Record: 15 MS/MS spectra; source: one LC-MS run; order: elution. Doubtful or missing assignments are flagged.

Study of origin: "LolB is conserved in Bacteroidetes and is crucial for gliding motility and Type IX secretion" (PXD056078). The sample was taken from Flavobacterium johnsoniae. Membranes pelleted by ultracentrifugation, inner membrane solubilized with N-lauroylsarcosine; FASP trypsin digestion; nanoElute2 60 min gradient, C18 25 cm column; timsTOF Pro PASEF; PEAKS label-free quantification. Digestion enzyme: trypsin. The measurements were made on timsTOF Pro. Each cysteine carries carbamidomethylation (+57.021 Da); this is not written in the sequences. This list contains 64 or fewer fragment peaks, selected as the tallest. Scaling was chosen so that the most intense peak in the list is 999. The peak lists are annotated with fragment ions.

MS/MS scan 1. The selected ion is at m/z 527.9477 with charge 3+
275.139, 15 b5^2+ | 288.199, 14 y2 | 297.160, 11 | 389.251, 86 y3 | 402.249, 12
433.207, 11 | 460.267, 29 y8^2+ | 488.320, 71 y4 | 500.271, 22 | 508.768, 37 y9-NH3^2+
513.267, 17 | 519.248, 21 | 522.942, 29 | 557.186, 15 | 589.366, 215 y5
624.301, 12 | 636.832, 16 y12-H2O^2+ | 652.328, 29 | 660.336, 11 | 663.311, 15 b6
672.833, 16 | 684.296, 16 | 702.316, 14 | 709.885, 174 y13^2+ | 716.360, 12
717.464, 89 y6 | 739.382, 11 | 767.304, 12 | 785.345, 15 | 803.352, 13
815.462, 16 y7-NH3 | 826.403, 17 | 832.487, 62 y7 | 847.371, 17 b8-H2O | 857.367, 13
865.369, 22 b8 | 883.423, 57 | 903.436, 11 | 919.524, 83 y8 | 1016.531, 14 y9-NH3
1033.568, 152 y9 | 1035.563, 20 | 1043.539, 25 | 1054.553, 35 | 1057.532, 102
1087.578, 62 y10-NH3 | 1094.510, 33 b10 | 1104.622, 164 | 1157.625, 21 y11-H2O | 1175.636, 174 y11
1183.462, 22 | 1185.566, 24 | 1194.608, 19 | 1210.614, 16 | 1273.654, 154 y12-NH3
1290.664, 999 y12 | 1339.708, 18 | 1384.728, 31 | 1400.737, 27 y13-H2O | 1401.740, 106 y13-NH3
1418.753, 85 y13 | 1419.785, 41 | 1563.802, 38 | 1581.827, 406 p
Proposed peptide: YKDAANSDKTVTIR
How sure: 0.99
Mass error: +3.4 ppm; Precursor neutral mass: 1580.821 Da

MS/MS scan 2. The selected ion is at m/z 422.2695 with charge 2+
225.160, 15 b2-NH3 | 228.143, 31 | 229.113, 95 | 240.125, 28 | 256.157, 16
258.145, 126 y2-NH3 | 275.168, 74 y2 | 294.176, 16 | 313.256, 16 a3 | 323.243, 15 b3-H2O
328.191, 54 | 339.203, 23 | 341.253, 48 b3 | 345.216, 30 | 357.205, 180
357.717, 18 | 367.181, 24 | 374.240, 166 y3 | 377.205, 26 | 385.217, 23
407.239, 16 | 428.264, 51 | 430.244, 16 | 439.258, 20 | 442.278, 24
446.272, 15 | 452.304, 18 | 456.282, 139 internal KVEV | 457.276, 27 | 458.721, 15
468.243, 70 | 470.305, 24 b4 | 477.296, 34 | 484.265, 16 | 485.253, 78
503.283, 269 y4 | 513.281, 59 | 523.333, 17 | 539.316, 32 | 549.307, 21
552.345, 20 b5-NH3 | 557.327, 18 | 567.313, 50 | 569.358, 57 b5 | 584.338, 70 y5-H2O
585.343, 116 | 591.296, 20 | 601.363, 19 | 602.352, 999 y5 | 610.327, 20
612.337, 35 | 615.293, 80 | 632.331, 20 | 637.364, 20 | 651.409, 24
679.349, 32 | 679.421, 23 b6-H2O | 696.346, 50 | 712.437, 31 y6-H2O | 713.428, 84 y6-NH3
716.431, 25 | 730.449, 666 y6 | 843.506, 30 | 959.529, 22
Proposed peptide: IKVEVQK
How sure: 0.95
Mass error: +2.2 ppm; Precursor neutral mass: 842.524 Da

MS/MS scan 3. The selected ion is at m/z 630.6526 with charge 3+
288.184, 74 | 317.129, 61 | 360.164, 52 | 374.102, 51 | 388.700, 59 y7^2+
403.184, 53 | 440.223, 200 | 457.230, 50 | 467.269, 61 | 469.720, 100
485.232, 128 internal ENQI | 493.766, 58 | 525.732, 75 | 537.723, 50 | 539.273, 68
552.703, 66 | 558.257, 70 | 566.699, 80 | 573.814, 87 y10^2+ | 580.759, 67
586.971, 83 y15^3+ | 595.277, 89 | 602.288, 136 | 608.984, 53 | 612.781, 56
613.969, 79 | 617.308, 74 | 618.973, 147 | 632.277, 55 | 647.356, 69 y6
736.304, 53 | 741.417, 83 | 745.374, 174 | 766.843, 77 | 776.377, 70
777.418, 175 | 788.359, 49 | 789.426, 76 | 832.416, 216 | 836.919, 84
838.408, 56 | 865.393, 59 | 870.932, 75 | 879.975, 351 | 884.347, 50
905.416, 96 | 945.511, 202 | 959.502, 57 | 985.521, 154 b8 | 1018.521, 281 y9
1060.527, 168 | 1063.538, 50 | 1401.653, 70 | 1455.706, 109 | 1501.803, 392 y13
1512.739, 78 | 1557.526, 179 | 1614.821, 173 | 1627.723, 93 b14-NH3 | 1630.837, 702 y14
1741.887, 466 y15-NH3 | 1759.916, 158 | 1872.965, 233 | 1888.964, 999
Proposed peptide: MQENQIKLEECGALVK
How sure: 0.90
Mass error: -1.4 ppm; Precursor neutral mass: 1888.936 Da

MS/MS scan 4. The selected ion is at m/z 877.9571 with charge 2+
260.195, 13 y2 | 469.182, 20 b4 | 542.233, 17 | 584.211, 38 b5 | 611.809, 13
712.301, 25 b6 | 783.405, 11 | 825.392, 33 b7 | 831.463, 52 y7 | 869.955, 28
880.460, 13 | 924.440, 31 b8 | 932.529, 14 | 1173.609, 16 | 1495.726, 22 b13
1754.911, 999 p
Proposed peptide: (-17.03)-QGHYDKIVSNIQEIK
How sure: 0.90
Mass error: -0.1 ppm; Precursor neutral mass: 1753.900 Da

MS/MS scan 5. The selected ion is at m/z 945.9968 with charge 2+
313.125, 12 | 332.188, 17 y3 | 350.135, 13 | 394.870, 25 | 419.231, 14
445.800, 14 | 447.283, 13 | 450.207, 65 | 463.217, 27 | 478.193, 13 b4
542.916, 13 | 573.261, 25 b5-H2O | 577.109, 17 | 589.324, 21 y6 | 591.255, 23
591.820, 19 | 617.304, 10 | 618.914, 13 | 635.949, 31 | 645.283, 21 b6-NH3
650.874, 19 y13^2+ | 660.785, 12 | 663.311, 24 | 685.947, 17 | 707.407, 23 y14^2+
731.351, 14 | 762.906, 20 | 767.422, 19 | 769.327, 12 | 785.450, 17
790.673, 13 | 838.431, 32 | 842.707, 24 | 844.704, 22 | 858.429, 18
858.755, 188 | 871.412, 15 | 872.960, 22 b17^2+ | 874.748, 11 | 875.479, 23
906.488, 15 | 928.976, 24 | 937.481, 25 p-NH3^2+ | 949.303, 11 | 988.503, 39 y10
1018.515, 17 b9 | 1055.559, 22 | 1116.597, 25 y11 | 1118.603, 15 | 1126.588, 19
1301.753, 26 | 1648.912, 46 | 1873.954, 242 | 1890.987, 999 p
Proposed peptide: QDSFIAIKDGVQGSLNAK
How sure: 0.90
Mass error: -3.0 ppm; Precursor neutral mass: 1889.979 Da

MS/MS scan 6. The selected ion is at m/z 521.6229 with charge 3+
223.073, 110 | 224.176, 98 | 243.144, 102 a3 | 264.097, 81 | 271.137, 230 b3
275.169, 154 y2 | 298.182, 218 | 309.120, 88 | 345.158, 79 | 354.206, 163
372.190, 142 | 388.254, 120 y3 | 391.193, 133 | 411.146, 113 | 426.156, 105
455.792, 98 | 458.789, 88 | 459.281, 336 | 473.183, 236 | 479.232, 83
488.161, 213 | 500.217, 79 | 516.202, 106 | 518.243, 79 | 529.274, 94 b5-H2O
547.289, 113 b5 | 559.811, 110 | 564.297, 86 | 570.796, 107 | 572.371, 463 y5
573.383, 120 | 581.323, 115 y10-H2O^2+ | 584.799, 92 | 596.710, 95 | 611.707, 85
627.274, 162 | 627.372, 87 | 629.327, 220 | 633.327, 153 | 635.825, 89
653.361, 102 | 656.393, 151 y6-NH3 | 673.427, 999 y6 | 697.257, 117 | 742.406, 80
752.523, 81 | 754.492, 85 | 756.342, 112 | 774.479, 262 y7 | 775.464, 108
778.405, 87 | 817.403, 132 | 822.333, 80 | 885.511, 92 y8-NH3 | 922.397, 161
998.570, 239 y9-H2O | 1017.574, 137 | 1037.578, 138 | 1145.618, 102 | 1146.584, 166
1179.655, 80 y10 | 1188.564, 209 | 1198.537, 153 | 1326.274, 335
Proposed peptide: GVNIYNQTTLALQK
How sure: 0.99
Mass error: +0.3 ppm; Precursor neutral mass: 1561.847 Da

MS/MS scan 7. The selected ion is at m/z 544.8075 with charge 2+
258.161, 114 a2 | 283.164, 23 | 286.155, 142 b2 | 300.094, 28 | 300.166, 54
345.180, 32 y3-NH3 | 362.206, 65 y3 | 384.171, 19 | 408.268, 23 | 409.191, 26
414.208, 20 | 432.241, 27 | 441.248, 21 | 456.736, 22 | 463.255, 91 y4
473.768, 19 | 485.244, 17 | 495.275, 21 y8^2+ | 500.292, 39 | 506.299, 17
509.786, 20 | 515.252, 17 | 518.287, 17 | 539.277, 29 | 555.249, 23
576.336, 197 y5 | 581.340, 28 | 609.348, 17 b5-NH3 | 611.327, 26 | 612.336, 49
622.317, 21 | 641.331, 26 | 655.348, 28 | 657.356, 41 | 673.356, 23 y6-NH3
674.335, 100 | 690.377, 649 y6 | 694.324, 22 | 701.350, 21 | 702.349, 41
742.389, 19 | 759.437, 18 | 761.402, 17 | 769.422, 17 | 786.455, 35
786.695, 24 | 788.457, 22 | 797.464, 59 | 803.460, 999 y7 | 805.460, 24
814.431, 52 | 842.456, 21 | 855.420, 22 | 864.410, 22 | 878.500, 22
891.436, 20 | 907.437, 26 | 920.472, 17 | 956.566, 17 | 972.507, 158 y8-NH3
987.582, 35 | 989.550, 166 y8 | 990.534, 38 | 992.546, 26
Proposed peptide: VWINLTNTK
How sure: 0.99
Mass error: -2.0 ppm; Precursor neutral mass: 1087.600 Da

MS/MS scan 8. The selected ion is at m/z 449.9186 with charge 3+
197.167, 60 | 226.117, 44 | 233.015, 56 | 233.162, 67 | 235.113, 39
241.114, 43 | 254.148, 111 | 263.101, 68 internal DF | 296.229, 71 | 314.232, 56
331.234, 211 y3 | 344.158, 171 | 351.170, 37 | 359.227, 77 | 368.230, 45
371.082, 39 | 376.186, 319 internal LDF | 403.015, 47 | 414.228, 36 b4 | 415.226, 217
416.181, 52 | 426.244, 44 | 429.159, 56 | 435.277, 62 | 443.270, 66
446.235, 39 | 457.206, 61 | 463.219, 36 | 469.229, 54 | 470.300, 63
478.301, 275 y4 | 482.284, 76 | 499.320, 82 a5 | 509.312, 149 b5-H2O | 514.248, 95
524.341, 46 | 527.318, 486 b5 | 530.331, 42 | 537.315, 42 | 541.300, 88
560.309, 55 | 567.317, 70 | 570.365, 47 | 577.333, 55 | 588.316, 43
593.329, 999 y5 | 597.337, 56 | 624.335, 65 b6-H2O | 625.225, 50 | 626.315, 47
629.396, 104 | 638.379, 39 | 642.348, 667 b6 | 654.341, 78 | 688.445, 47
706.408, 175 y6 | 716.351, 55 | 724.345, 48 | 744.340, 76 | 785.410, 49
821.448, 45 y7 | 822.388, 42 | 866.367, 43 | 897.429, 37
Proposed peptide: KVEGLDLDFLAK
How sure: 0.90
Mass error: -7.9 ppm; Precursor neutral mass: 1346.734 Da

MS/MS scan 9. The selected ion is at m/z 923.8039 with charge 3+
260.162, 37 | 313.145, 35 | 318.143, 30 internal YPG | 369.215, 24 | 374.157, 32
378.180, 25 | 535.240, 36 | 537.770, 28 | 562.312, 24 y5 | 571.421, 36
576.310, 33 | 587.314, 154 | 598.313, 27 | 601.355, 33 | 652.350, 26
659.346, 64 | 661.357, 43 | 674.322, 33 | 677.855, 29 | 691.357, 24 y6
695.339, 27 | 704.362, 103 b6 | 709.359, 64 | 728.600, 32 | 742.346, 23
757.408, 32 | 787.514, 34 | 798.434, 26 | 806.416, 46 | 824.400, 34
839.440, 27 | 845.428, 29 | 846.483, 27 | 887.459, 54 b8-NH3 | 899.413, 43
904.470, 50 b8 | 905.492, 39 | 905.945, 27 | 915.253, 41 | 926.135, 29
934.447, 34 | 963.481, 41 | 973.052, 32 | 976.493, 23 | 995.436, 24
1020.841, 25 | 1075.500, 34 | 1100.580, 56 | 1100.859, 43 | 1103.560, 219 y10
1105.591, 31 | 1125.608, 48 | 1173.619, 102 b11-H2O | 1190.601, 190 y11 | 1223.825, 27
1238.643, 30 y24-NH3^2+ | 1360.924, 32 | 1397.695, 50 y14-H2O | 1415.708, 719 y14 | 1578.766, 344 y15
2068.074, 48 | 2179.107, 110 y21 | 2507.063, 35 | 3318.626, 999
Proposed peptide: FETNVITVSTVYPGASPSEVENTVTK
How sure: 0.90
Mass error: +5.1 ppm; Precursor neutral mass: 2768.390 Da

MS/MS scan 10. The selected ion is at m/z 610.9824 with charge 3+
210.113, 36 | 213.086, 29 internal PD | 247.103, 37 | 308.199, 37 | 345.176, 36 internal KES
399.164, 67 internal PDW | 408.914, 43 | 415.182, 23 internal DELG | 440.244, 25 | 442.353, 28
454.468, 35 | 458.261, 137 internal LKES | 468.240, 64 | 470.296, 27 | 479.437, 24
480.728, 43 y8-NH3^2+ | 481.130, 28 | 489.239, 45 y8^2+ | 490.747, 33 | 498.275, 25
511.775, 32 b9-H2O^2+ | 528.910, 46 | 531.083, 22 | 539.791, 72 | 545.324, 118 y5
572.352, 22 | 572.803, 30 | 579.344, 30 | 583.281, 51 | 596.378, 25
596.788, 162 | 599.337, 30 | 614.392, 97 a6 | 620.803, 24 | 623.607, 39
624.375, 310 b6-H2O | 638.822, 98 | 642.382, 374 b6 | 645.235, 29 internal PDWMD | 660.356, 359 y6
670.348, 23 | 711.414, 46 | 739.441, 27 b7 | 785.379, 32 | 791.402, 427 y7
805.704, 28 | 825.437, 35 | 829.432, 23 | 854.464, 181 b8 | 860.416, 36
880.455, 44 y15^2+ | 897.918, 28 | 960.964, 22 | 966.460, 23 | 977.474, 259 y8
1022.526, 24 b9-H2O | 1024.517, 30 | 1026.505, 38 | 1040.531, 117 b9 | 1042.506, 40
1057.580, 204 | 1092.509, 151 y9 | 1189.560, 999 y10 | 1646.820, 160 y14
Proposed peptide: ALKESIPDWMDELGVK
How sure: 0.99
Mass error: +1.1 ppm; Precursor neutral mass: 1829.925 Da

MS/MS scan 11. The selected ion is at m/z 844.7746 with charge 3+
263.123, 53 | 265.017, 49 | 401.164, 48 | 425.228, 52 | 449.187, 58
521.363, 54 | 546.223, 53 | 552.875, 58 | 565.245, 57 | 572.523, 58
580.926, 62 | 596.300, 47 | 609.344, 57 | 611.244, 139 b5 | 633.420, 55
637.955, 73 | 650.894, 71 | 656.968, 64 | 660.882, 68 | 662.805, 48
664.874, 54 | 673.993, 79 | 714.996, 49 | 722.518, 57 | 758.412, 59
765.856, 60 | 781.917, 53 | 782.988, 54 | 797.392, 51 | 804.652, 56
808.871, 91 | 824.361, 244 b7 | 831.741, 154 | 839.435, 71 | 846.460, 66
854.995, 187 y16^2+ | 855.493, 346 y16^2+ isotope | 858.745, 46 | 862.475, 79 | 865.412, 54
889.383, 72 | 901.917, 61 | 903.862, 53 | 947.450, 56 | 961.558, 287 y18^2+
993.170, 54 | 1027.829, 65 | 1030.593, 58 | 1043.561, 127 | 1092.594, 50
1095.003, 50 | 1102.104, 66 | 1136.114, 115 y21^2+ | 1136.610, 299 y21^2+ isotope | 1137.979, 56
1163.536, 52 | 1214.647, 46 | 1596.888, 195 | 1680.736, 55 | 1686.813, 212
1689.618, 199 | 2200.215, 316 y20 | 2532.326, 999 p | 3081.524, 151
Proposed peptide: NFADYNVLPAQISFIPKPTGSPR
How sure: 0.60
Precursor neutral mass: 2531.302 Da

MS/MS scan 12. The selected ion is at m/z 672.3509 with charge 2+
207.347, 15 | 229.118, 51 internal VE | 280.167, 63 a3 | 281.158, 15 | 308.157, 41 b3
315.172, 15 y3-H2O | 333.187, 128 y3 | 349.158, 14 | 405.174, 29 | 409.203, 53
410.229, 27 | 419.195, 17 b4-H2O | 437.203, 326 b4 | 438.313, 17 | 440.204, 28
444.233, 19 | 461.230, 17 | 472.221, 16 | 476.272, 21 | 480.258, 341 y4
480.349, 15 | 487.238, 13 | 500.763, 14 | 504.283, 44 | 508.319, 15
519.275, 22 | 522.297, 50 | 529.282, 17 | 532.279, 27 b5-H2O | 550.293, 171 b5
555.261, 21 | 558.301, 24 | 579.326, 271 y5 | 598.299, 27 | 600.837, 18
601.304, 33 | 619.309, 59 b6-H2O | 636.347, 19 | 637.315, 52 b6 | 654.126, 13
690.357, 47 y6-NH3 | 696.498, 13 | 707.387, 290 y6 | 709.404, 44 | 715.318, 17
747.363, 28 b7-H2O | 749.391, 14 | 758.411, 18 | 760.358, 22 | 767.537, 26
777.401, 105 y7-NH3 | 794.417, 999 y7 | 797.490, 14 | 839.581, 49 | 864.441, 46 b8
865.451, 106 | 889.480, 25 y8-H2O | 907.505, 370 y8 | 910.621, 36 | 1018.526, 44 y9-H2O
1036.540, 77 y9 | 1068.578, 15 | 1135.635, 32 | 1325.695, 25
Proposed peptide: (-17.03)-QPVELSQVFSAR
How sure: 0.99
Mass error: -0.6 ppm; Precursor neutral mass: 1342.687 Da

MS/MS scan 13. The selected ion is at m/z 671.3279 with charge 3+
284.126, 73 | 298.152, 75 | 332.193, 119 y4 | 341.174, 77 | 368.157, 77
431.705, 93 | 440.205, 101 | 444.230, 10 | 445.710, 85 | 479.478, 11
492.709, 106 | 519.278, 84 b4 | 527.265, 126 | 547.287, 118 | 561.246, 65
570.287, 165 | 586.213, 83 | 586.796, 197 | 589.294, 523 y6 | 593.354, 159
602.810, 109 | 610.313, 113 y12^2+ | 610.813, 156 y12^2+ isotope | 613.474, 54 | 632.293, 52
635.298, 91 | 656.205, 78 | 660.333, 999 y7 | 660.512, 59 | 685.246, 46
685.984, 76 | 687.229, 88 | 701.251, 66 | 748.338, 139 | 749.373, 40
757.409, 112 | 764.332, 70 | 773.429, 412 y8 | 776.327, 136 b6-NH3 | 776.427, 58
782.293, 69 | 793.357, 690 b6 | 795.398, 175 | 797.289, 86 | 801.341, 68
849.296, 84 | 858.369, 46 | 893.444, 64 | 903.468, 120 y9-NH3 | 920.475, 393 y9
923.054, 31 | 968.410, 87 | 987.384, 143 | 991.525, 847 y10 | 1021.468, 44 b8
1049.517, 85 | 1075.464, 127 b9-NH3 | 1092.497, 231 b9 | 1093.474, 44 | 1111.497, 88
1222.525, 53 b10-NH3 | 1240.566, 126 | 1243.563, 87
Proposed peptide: LLYECNPMAFIAEQAGGK
How sure: 0.90
Mass error: +3.7 ppm; Precursor neutral mass: 2010.962 Da

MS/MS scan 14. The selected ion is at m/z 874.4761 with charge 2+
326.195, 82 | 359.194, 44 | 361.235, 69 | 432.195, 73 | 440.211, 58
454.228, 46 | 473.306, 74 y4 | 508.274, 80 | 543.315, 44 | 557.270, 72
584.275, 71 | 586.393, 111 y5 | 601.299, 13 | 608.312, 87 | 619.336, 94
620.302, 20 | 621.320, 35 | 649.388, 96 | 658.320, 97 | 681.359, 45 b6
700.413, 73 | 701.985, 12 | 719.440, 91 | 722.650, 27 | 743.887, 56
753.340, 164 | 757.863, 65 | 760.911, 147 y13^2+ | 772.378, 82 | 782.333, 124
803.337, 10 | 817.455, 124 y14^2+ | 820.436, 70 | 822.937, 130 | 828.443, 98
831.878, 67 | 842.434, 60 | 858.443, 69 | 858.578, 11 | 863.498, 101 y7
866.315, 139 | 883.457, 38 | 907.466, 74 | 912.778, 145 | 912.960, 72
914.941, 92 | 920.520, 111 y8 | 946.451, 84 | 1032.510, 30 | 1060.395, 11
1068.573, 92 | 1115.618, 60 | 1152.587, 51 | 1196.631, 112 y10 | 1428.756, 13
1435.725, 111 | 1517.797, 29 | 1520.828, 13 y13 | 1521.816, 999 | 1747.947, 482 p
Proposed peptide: NLPNIEFGYNLLVNK
How sure: 0.90
Mass error: +4.1 ppm; Precursor neutral mass: 1746.938 Da

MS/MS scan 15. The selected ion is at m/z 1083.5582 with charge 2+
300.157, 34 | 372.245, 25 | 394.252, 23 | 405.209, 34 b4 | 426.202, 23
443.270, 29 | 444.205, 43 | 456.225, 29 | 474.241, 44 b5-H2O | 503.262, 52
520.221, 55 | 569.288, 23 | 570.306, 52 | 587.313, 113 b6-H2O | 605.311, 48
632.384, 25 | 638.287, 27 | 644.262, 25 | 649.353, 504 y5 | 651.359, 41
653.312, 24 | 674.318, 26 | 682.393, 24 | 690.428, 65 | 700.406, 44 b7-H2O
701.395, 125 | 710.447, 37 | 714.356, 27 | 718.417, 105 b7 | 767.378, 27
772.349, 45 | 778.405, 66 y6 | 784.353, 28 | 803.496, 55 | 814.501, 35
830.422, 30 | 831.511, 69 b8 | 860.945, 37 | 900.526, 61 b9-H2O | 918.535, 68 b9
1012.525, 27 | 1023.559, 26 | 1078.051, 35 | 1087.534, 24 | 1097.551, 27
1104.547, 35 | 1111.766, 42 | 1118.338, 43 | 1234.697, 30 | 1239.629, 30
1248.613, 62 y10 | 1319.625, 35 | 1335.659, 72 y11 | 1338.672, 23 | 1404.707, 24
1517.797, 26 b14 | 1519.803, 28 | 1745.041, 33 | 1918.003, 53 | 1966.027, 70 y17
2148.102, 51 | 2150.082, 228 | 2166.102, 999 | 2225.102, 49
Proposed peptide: SIFGSILLSNNELEPYEIK
How sure: 0.90
Mass error: -11.0 ppm; Precursor neutral mass: 2165.102 Da